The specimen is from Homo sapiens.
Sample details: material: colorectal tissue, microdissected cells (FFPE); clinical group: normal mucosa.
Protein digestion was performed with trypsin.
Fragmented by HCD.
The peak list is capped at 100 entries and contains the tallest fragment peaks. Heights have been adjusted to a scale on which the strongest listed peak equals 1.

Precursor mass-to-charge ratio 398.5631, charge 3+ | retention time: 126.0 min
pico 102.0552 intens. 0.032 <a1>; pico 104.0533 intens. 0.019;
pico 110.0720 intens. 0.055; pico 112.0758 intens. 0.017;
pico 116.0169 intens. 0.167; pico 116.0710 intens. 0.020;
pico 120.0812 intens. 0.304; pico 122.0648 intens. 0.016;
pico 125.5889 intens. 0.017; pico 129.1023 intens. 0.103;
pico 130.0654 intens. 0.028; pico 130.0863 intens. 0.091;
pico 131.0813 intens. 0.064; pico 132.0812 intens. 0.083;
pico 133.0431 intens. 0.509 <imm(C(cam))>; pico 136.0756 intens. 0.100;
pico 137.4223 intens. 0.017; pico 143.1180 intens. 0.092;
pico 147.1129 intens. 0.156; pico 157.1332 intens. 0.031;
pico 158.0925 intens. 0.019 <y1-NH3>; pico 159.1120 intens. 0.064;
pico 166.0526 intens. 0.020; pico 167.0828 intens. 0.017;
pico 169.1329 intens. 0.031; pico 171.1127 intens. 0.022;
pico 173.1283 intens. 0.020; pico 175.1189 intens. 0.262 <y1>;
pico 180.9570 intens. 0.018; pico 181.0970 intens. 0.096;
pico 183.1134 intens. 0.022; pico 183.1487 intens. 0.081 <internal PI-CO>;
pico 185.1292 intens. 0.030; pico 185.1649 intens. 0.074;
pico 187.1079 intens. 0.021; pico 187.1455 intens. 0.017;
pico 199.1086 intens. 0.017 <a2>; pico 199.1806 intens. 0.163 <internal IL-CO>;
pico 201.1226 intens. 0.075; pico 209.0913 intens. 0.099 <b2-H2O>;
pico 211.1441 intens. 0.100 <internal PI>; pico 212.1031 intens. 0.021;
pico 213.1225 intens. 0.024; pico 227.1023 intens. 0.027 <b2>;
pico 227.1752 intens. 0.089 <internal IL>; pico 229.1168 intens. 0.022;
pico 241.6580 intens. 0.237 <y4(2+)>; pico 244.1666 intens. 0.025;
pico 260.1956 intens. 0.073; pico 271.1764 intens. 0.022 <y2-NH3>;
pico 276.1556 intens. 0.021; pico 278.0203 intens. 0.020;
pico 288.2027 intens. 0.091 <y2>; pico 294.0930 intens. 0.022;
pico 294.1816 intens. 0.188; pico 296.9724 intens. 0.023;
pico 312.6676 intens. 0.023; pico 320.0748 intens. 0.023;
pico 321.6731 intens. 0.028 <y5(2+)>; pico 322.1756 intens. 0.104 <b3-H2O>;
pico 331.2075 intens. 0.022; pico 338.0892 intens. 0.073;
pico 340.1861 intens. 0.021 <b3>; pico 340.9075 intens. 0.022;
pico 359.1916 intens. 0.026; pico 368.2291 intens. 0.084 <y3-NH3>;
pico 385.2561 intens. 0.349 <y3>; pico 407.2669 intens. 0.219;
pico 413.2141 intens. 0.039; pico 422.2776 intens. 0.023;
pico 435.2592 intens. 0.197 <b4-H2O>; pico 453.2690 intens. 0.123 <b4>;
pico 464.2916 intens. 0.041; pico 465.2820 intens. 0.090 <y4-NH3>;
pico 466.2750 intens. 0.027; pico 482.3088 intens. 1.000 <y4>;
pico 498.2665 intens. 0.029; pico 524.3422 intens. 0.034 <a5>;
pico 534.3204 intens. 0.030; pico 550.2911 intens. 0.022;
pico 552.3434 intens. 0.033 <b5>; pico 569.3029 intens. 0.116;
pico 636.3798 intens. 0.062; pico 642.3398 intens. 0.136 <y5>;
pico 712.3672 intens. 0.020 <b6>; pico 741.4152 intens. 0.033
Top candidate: EPILVC(cam)PPLR, high, 99%
Mass error: +3.1 ppm
Share of listed intensity explained: 56%
Bond coverage: 8 of 9
Protein: Large ribosomal subunit protein mL50 (MRPL50, Q8N5N7)
Position in protein: 47-56
Taxon: Homo sapiens
Observed mass: 1192.667 Da